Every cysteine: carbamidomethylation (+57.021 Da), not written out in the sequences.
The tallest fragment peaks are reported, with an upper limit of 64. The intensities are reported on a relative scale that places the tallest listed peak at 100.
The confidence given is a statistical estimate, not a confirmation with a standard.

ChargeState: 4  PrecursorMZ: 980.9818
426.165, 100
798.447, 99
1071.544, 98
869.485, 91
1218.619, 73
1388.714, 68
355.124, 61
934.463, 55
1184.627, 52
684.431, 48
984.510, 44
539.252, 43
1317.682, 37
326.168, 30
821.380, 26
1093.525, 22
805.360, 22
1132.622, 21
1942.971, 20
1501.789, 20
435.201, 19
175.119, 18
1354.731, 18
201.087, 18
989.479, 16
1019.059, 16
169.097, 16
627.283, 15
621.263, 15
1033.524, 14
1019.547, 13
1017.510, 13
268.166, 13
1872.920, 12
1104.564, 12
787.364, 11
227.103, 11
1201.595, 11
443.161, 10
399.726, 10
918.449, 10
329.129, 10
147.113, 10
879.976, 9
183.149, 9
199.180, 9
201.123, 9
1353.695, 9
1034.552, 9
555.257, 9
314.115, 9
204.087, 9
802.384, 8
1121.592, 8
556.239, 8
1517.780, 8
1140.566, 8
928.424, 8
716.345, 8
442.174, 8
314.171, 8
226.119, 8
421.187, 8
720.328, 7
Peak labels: 175.119 y_1, 268.166 PAV internal, 329.129 CPA internal, 399.726 y_7++, 421.187 CFI internal, 798.447 y_7, 805.360 b_7, 869.485 y_8, 918.449 b_8, 984.510 y_9, 989.479 b_9, 1071.544 y_10, 1184.627 y_11, 1354.731 y_13
Call: AMCTDLLLACFICPAVVNPEQYGIISDAPINEVAR, fairly confident, 90%
Modifications: only the fixed ones | Molecular formula: C171H274N44O53S4 | Monoisotopic mass: 3919.8981 Da | Share of listed intensity explained: 34% | Cleavages seen: 10 of 34

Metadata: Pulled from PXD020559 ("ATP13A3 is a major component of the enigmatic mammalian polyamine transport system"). The sample material stems from Cricetulus griseus. The study asks why mutant Chinese hamster ovary cells (CHO-MG) take up less polyamine and resist the polyamine synthesis inhibitor MGBG. Label-free membrane proteomics compared four biological replicates each of wild-type CHO and CHO-MG cells, alongside genome sequencing and knockdown or complementation of ATP13A3. Recorded for this sample: strain: CHO cells; material: cells; extract: membrane fraction. The digestion used trypsin. Instrument of acquisition: Q Exactive HF. Fragments with a clear isotope pattern were recalculated as singly charged ions.